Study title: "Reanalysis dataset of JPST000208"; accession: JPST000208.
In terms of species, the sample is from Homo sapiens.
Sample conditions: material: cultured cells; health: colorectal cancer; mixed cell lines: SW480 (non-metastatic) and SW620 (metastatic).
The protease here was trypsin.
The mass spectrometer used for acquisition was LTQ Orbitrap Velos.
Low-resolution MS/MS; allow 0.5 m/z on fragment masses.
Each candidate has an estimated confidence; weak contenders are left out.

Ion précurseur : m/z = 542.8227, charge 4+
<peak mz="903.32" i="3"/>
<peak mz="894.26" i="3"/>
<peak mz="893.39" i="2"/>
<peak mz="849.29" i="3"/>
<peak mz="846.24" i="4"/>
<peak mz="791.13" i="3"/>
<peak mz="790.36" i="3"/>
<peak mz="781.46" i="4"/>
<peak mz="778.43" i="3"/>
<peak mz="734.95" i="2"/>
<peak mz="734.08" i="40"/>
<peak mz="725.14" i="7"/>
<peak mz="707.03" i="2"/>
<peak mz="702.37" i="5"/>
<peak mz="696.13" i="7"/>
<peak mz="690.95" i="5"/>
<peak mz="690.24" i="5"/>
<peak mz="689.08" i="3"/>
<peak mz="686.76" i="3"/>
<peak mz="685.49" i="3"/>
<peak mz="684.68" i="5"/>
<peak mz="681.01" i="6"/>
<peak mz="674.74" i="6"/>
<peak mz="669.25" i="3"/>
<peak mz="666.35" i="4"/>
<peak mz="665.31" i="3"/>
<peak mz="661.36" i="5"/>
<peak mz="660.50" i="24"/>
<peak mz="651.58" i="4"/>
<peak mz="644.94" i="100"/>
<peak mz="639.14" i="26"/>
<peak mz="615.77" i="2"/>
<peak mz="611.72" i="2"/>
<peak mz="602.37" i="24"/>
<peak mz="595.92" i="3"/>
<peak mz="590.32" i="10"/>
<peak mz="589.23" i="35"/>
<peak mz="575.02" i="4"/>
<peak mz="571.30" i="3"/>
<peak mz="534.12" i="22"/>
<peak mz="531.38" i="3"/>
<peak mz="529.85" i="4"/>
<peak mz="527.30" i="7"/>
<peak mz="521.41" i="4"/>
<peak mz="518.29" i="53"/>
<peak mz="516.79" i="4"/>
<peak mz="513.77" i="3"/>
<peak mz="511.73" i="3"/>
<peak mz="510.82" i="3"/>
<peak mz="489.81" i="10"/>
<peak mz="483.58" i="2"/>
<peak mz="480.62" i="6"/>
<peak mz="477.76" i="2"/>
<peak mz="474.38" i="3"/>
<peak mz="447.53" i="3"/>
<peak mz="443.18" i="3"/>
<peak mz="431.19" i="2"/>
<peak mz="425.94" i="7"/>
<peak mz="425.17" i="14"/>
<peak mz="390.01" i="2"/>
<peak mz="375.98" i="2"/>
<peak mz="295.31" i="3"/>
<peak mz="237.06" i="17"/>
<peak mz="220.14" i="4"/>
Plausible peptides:
#1 VHKISNVNKALDFIASKGVK	almost certain, 99%
Modifications: none | Formula: C98H166N28O27 | Calculated monoisotopic mass: 2167.2477 Da | Error: +6.4 ppm | Bond coverage: 8 of 19 | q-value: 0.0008 | Source protein: Alpha-actinin-1 (ACTN1, P12814) | Taxon: Homo sapiens | Precursor neutral mass: 2167.262 Da
Identified fragments: [(237.06, "b2"), (425.17, "y8 2+"), (431.19, "y4"), (489.81, "b13 3+"), (518.29, "y5"), (589.23, "y6"), (590.32, "y6 13C"), (602.37, "y17 3+ or b11 2+"), (639.14, "y12 2+"), (644.94, "y18 3+"), (660.50, "b12 2+"), (702.37, "y7"), (734.08, "b13 2+"), (778.43, "b7")]